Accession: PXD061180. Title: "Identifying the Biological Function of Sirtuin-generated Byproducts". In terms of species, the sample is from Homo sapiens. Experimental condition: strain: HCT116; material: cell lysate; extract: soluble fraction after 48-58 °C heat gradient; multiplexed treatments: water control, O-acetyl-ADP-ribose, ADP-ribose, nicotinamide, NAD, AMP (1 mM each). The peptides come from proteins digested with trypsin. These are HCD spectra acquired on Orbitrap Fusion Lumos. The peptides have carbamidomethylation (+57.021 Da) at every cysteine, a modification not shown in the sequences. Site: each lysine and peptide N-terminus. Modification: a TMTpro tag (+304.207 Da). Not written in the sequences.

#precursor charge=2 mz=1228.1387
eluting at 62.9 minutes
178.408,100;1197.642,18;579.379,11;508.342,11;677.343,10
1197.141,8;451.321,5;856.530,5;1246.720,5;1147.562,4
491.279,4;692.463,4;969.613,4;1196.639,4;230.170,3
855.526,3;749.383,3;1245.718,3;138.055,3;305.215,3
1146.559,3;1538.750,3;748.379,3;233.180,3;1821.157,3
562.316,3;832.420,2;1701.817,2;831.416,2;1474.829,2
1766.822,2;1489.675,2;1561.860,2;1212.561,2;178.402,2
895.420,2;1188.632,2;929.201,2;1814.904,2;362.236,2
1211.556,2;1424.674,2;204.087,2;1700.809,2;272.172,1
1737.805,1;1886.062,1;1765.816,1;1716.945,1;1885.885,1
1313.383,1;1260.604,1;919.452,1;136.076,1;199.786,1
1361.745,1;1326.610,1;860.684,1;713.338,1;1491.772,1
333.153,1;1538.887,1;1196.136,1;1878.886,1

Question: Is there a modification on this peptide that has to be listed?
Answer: Yes: oxidation on M6.

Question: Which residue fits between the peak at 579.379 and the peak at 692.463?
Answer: Here the gap is 113.084, a match for leucine or isoleucine (L/I) with its residue mass of 113.084.

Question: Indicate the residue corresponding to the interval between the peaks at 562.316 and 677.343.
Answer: A residue mass of 115.027, that of aspartate (D), matches the observed gap of 115.027.

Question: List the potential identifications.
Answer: GEADAM(ox)SLDGGYLYIAGK - 99%

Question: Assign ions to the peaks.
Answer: 451.321 (y1), 508.342 (y2), 579.379 (y3), 692.463 (y4), 855.526 (y5), 1245.718 (y9), 362.236 (b1), 491.279 (b2), 562.316 (b3), 677.343 (b4), 748.379 (b5), 895.420 (b6), 831.416 (b6-64), 1146.559 (b9-64), 1260.604 (b11-64), 1196.136 (precursor-64^2), 136.076 (imm. Y), 305.215 (intact tag), 1246.720 (y9 13C)